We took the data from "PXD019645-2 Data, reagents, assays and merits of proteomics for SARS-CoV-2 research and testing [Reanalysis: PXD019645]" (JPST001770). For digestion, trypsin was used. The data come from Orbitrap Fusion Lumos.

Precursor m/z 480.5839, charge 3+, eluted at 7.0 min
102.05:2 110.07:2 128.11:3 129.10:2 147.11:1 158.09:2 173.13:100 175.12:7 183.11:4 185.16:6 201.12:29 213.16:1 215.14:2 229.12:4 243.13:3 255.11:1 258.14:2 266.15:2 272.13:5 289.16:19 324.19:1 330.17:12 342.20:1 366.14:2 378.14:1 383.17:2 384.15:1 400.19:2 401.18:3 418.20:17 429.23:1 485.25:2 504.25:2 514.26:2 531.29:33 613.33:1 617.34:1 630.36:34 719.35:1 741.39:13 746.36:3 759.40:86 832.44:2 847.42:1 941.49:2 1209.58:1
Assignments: 147.11 [y1 +K], 719.35 [y6], 832.44 [y7 +L], 485.25 [y8²⁺ +H], 213.16 [b2 +LV], 342.20 [b3 +E], 129.10 [y1-H2O], 258.14 [y2-NH3], 1209.58 [y10-H2O], 324.19 [b3-H2O], 185.16 [a2], 102.05 [immonium E], 110.07 [immonium H]
Possible sequences:
#1 LVEEHLDSEIQK (90%)
Modifications: none; Molecular formula: C62H102N16O23; Calculated mass: 1438.7304 Da; Mass error: -0.3 ppm; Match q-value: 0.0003; Residues whose order the peaks leave open: L1-V2, D7-Q11